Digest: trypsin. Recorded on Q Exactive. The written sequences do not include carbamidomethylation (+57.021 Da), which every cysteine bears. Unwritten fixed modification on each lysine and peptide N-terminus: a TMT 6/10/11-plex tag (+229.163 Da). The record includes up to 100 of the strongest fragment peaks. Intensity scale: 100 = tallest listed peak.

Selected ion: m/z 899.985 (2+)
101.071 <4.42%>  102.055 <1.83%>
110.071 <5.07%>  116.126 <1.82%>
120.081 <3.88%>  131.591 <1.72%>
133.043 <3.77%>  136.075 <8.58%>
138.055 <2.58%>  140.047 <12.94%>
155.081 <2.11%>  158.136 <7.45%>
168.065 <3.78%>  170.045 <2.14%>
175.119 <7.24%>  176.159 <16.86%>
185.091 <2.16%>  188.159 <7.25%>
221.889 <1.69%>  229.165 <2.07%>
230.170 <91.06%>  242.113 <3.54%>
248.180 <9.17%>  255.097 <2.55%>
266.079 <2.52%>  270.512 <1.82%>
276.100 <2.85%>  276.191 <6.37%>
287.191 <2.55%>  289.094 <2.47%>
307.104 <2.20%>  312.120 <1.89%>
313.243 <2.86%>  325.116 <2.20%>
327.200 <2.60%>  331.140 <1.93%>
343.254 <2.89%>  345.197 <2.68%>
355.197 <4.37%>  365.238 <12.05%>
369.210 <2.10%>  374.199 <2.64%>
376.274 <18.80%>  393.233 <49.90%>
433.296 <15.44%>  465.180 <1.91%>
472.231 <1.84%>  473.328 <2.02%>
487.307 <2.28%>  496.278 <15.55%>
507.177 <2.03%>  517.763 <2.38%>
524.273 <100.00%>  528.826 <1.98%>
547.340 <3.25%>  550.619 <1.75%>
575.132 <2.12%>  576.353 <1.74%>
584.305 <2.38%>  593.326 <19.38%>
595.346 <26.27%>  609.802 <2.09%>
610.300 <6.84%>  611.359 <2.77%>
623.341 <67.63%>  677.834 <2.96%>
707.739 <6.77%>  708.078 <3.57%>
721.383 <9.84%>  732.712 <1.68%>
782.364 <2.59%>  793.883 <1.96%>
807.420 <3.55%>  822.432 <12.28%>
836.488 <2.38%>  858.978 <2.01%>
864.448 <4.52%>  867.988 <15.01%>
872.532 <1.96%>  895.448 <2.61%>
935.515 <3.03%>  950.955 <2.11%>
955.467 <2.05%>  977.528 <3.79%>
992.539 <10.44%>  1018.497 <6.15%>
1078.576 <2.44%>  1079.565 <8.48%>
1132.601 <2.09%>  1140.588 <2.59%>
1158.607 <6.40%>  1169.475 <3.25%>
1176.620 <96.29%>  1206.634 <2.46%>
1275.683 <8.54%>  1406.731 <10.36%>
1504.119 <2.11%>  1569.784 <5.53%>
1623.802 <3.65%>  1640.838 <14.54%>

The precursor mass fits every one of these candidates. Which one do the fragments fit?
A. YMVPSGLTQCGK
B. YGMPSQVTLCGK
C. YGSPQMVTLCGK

Which one? A, YMVPSGLTQCGK.

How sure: very strong, 99%
Fragment assignments: 101.07 Q immonium | 133.04 C(cam) immonium | 136.08 Y immonium | 185.09 int(PS) | 230.17 intact tag | 242.11 int(PSG) | 289.09 int(QC) | 355.20 int(PSGL) | 365.24 a1 | 376.27 y1 | 393.23 b1 | 433.30 y2 | 496.28 a2 | 524.27 b2 | 584.31 int(PSGLTQ) | 593.33 y3 | 595.35 a3 | 623.34 b3 | 721.38 y4 | 807.42 b5 | 822.43 y5 | 864.45 b6 | 935.52 y6 | 977.53 b7 | 992.54 y7 | 1078.58 b8 | 1079.57 y8 | 1158.61 y9-H2O | 1176.62 y9 | 1206.63 b9 | 1275.68 y10 | 1406.73 y11